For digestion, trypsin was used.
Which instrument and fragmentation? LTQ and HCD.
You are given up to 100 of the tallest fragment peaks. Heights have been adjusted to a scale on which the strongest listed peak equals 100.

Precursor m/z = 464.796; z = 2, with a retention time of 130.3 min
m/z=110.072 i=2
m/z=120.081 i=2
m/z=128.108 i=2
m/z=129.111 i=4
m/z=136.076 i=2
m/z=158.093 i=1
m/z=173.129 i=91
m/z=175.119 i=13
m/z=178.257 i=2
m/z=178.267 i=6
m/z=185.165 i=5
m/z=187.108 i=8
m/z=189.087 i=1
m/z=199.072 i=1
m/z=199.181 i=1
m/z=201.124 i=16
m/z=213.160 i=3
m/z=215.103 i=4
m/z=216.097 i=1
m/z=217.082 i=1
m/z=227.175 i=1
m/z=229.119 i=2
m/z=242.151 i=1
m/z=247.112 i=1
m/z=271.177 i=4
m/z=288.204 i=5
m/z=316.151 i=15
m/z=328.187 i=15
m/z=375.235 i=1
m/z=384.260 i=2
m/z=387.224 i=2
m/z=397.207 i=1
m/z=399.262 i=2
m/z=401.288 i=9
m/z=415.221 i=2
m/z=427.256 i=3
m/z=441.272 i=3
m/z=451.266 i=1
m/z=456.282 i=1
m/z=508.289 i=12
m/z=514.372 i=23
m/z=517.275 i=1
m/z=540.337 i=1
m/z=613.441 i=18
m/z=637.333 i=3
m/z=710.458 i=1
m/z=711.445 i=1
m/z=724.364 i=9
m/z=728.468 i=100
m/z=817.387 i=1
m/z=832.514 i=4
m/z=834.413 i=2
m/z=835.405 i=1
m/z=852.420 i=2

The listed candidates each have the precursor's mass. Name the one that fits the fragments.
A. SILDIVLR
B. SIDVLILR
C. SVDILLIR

Result: B, SIDVLILR. b and y ions matched: 4 for A, 9 for B and 6 for C.

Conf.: almost certain, 99%
Labelled peaks:
- 158.093: y1-NH3
- 173.129: a2
- 175.119: y1
- 185.165: int(VL-CO)
- 187.108: int(DV-CO)
- 199.181: int(LI-CO)
- 201.124: b2
- 213.160: int(VL)
- 215.103: int(DV)
- 227.175: int(LI)
- 229.119: int(ID)
- 271.177: y2-NH3
- 288.204: y2
- 316.151: b3
- 328.187: int(IDV)
- 384.260: y3-NH3
- 387.224: a4
- 397.207: b4-H2O
- 401.288: y3
- 415.221: b4
- 441.272: int(IDVL)
- 456.282: precursor-NH3^2+
- 514.372: y4
- 613.441: y5
- 710.458: y6-H2O
- 711.445: y6-NH3
- 728.468: y6